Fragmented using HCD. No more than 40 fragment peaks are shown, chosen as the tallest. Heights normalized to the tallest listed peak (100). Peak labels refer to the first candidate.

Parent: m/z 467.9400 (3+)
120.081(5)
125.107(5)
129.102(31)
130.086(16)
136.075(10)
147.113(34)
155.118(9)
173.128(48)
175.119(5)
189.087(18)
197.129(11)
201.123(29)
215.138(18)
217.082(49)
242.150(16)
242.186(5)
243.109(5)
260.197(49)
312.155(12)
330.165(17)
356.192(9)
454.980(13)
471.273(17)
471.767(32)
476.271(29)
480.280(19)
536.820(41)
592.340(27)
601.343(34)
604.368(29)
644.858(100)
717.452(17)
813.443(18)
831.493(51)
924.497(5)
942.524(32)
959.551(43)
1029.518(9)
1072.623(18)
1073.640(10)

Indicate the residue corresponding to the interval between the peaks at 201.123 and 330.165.
A residue mass of 129.043, that of glutamate (E), matches the observed gap of 129.042.

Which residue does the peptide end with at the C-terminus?
K, that is, lysine.

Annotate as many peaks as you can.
{"644.858": "y11++", "831.493": "y7+", "217.082": "int. SE", "260.197": "y2+", "173.128": "a2+", "959.551": "y8+", "536.820": "y9++", "601.343": "y10++", "147.113": "y1+", "471.767": "y8-NH3++", "942.524": "y8-NH3+", "129.102": "y1-H2O+", "476.271": "y4+", "201.123": "b2+", "604.368": "y5+", "592.340": "y10-H2O++", "480.280": "y8++", "189.087": "int. SE-CO", "471.273": "y8-H2O++", "330.165": "b3+", "717.452": "y6+", "130.086": "y1-NH3+", "242.150": "int. IQ", "312.155": "b3-H2O+", "356.192": "int. IQN", "243.109": "int. QN", "242.186": "y2-H2O+"}

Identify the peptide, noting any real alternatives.
LSEIQNIKSELK (prob. 0.90)

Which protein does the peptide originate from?
Small muscular protein (SMPX, Q9UHP9), residues 70 to 81.

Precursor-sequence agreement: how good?
A theoretical m/z of 467.9364 puts the error at +7.6 ppm.

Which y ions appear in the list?
y1, y2, y4, y5, y6, y7, y8, y9, y10 and y11.